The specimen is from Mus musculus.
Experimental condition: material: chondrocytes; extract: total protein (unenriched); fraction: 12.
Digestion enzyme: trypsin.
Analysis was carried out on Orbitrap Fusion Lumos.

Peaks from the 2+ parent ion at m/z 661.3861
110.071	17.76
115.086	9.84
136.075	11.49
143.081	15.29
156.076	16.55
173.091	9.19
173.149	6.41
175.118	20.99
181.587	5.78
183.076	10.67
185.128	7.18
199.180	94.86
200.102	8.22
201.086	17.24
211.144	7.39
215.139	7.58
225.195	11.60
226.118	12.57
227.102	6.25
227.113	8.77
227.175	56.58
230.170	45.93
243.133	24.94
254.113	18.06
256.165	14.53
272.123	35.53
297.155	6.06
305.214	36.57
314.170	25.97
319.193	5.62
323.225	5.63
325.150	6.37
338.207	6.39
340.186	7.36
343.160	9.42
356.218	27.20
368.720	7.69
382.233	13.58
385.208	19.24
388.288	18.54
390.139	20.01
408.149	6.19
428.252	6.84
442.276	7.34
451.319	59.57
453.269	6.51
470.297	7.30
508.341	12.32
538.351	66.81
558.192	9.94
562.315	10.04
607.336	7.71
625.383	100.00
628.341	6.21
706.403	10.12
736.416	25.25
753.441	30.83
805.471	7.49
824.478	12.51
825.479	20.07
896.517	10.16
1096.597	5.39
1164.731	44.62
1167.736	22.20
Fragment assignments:
y1 451.319
y2 538.351
y3 625.383
y4 753.441
y5 824.478
b2 227.175
b3 356.218
y4-NH3 736.416
b3-H2O 338.207
a2 199.180
internal EAA-H2O 254.113
internal EAA 272.123
internal LEA 314.170
internal EAAA 343.160
internal LEAA 385.208
cleaved tag 305.214
Sequences that fit:
1. LLEAAAQSSK[TMTpro]: 99%
Chemical formula: C51[13C]7H101N13[15N]2O19
Precursor error: +0.2 ppm
Cleavages seen: 7 of 9
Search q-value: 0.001
Protein match: Plectin (Plec, Q9QXS1)
Protein positions: 4607-4616
Protein's organism: Mus musculus
Precursor neutral mass: 1320.758 Da